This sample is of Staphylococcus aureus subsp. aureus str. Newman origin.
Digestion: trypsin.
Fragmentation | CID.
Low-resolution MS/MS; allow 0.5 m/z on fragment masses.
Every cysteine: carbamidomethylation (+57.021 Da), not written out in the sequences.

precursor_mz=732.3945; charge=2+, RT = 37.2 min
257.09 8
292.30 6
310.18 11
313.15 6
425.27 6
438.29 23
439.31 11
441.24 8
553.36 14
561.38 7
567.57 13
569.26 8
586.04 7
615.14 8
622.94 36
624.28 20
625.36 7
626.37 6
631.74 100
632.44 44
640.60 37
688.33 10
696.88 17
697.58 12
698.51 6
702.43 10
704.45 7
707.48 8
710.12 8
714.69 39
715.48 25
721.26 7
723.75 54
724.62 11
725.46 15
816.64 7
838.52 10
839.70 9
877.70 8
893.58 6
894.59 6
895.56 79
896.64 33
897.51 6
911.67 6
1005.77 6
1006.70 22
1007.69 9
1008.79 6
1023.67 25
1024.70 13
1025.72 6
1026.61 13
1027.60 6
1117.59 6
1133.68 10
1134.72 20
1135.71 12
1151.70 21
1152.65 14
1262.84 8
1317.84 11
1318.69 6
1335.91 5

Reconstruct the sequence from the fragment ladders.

Precursor (2+) at m/z 732.3945: neutral mass 1462.774 Da.

The y series goes from the C-terminus, and its starting value is water plus a proton (19.018):
y2 310.18: +291.16 = a gap that fits C(+57.02) + M, or K/Q + Y (order open)
y3 438.29: +128.11 = K/Q
y4 553.36: +115.07 = D
y5 624.28: +70.92 = A
y6 725.46: +101.18 = T
y7 838.52: +113.06 = L/I
y8 895.56: +57.04 = G
y9 1023.67: +128.11 = K/Q
y10 1151.70: +128.03 = K/Q
From the final y ion to the full peptide (MH+): 312.08 = a gap consistent with R + R

Here is the b series, read from the N-terminus and starting from a proton (1.007):
b? 313.15: +312.14 = a gap consistent with R + R
b? 441.24: +128.09 = K/Q
b? 569.26: +128.02 = K/Q
b? 626.37: +57.11 = G
b? 911.67: +285.30 = a gap that fits E + R, or V + W (order open)
b? 1026.61: +114.94 = D
b? 1317.84: +291.23 = a gap that fits C(+57.02) + M, or K/Q + Y (order open)
Last b -> MH+ - H2O (whole peptide): 127.93 = K/Q

From b 1317.84, y 310.18 and the neutral mass: 163.23 = Y

These singly charged ions give only part of the sequence: <312.14>(K/Q)(K/Q)GLTAD(K/Q)Y(K/Q). L = Leu or Ile.

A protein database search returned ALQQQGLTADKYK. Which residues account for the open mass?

The gap of 312.14 is ALQ, calculated 312.180.
Calculated mass 1462.778 Da; observed 1462.774 Da.

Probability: 99%
Peak labels:
ion	m/z
y2-H2O	292.30
y2	310.18
b3	313.15
y3	438.29
b4	441.24
y4	553.36
y10-H2O++	567.57
b5	569.26
y5	624.28
y5 isotope	625.36
b6	626.37
y11++	640.60
y12++	696.88
y6-H2O	707.48
precursor-H2O++	723.75
y6	725.46
y7	838.52
y8-H2O	877.70
b9-H2O	893.58
y8	895.56
y8 isotope	896.64
b9	911.67
y9	1023.67
y9 isotope	1024.70
b10	1026.61
b10 isotope	1027.60
y10-H2O	1133.68
y10-NH3	1134.72
y10-NH3 isotope	1135.71
y10	1151.70
y10 isotope	1152.65
b12	1317.84
b12 isotope	1318.69